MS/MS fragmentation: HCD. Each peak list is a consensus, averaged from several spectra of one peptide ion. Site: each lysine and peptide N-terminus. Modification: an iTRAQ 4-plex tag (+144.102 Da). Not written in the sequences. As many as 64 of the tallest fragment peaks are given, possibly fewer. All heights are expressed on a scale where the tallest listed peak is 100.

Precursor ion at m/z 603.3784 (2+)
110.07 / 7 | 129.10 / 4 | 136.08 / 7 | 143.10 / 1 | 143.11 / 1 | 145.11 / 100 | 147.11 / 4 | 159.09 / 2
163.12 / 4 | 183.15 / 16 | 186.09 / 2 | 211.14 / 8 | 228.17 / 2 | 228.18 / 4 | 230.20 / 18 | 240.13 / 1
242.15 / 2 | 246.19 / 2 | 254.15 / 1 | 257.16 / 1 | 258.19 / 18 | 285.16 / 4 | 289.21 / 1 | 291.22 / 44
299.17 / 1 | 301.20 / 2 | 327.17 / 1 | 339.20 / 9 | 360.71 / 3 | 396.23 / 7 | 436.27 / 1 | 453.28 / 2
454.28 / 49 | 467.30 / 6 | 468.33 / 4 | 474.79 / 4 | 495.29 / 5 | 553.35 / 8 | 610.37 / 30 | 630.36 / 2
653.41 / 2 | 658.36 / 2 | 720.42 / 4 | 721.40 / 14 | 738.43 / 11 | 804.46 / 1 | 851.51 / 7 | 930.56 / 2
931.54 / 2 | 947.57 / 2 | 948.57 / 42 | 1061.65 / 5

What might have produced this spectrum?
IPLQGVYK
Probability correct: 99%

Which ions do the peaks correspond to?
{"Imm-Y": 136.08, "cleaved tag": 145.11, "PL-CO internal": 183.15, "QG internal": 186.09, "PL internal": 211.14, "a1": 230.20, "LQ internal": 242.15, "b1": 258.19, "QGV internal": 285.16, "y1": 291.22, "LQG internal": 299.17, "PLQ internal": 339.20, "PLQG internal": 396.23, "y2-H2O": 436.27, "y2": 454.28, "b3": 468.33, "y7²⁺": 474.79, "PLQGV internal": 495.29, "y3": 553.35, "y4": 610.37, "b5": 653.41, "PLQGVY internal": 658.36, "y5-NH3": 721.40, "y5": 738.43, "y6": 851.51, "y7-NH3": 931.54, "y7": 948.57}

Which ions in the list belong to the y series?
y1, y2, y3, y4, y5, y6 and y7.

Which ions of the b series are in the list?
b1, b3 and b5.

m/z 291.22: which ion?
m/z 291.22, ion y1, the last residue (K), charge 1+.